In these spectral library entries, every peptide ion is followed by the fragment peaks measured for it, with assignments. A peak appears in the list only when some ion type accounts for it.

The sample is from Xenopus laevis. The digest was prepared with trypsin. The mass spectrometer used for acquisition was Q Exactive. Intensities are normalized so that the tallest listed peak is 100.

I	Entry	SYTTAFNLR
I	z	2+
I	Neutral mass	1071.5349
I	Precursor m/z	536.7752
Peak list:
1. 86.097 [61%] [immonium L/I]
2. 87.056 [17%] [immonium N]
3. 112.087 [3%] [immonium R-NH3]
4. 120.081 [33%] [immonium F]
5. 136.076 [57%] [immonium Y]
6. 175.119 [14%] [y1]
7. 223.108 [100%] [a2]
8. 251.103 [11%] [b2]
9. 334.138 [3%] [b3-H2O]
10. 402.246 [4%] [y3]
11. 549.312 [14%] [y4]
12. 620.348 [12%] [y5]
Match confidence: fairly confident, 95%

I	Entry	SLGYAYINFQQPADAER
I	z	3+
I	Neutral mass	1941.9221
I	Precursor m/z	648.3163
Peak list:
1. 136.076 [71%] [immonium Y]
2. 173.129 [77%] [a2]
3. 175.119 [51%] [y1]
4. 193.098 [11%] [int(GY-CO)]
5. 201.124 [23%] [b2]
6. 207.114 [6%] [int(YA-CO)]
7. 221.092 [18%] [int(GY)]
8. 228.135 [7%] [int(IN)]
9. 235.108 [18%] [int(YA)]
10. 258.146 [11%] [b3]
11. 276.135 [5%] [int(FQ)]
12. 292.132 [16%] [int(GYA)]
13. 304.162 [5%] [y2]
14. 329.660 [8%] [y6^2+]
15. 358.177 [7%] [y3-NH3]
16. 375.200 [67%] [y3]
17. 473.197 [6%] [y4-NH3]
18. 474.237 [11%] [b5-H2O]
19. 490.225 [9%] [y4]
20. 561.264 [23%] [y5]
21. 658.315 [100%] [y6]
22. 768.370 [6%] [y7-H2O]
23. 769.351 [21%] [y7-NH3]
24. 786.372 [8%] [y7]
Match confidence: confident, 99%

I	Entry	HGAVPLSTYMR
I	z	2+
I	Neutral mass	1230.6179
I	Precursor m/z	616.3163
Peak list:
1. 86.097 [95%] [immonium L/I]
2. 104.053 [4%] [immonium M]
3. 110.072 [100%] [immonium H]
4. 112.087 [14%] [immonium R-NH3]
5. 136.076 [71%] [immonium Y]
6. 158.092 [6%] [y1-NH3]
7. 175.119 [57%] [y1]
8. 195.088 [29%] [b2]
9. 248.113 [23%] [b3-H2O]
10. 266.124 [28%] [b3]
11. 337.199 [7%] [a4]
12. 365.193 [5%] [b4]
13. 867.437 [24%] [y7]
14. 1094.557 [5%] [y10]
Match confidence: fairly confident, 95%